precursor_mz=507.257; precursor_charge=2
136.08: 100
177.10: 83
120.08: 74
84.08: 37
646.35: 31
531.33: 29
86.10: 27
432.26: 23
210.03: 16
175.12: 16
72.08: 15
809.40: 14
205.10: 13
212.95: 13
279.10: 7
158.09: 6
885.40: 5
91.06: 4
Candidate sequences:
* GFYDVSGLR | 99%
Modifications: none
Calculated monoisotopic mass: 1012.4978 Da
Matched intensity: 83%
Backbone bonds with an ion: 5 of 8
Protein match: Coproheme decarboxylase (chdC, A0A4Y3QR01)
Location: 48-56
Observed mass: 1012.499 Da
Identified fragments: 175.12 = y1+ | 432.26 = y4+ | 531.33 = y5+ | 646.35 = y6+ | 205.10 = b2+ | 158.09 = y1-NH3+ | 177.10 = a2+ | 279.10 = int YD | 72.08 = imm V | 86.10 = imm L/I | 120.08 = imm F | 136.08 = imm Y

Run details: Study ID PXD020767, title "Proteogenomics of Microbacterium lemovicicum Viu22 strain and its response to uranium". Species sampled: Microbacterium sp. LEw-1055. Conditions of this sample: strain: Viu22. Protein cleavage by trypsin. Mass spectrometer used: Q Exactive HF.